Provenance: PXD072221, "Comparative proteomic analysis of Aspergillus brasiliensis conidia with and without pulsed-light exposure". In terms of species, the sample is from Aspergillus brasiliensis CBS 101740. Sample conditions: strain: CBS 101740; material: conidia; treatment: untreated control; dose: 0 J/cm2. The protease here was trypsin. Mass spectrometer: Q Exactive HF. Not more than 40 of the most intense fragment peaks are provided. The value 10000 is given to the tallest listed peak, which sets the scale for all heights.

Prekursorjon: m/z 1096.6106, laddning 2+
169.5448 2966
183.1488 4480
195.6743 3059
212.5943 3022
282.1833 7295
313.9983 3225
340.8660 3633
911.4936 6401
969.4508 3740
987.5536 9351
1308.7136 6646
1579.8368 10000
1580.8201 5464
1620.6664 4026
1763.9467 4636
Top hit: FAPIALGDVAQVVAHVLTGEGK (toss-up)
Precursor neutral mass: 2191.207 Da
Peak annotations:
169.5448 2966 none
183.1488 4480 none
195.6743 3059 none
212.5943 3022 none
282.1833 7295 none
313.9983 3225 none
340.8660 3633 none
911.4936 6401 y9
969.4508 3740 none
987.5536 9351 y20 2+
1308.7136 6646 y13
1579.8368 10000 y16
1580.8201 5464 none
1620.6664 4026 none
1763.9467 4636 y18